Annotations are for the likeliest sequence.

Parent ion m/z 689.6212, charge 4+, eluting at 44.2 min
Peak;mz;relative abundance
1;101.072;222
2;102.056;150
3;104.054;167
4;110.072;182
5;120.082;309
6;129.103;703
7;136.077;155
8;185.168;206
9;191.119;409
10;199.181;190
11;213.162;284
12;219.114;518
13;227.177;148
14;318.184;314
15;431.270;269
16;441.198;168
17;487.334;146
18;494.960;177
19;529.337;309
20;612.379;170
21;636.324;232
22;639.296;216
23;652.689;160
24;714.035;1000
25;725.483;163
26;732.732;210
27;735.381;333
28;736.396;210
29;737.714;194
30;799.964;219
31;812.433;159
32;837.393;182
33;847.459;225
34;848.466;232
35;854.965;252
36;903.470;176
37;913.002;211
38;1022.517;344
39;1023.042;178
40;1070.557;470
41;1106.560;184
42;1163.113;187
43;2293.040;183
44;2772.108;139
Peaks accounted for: [(812.433, "y13++"), (1022.517, "y17++"), (1106.560, "y19++"), (1163.113, "y20++"), (219.114, "b2"), (318.184, "b3"), (431.270, "b4"), (129.103, "y1-H2O"), (903.470, "y15-H2O++"), (191.119, "a2"), (102.056, "Imm-E"), (120.082, "Imm-F"), (136.077, "Imm-Y")]
Peptide call: AFVILAPGYEASEELKKELQ[+0.9840]EYVK, likely; or AFVILAPGYEASEELKKELQEYVK selected as M+1, unlikely
Observed mass: 2754.456 Da

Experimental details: The sample is from Acididesulfobacillus acetoxydans. The sample: strain: DSM 29876; material: cells; medium: anoxic basal medium with glycerol and yeast extract; time: mid-exponential phase; treatment: nitrate as electron acceptor (20 mM nitrate). The protease used was trypsin. The peptide ions were fragmented by HCD; the mass spectrometer was Orbitrap Exploris 480.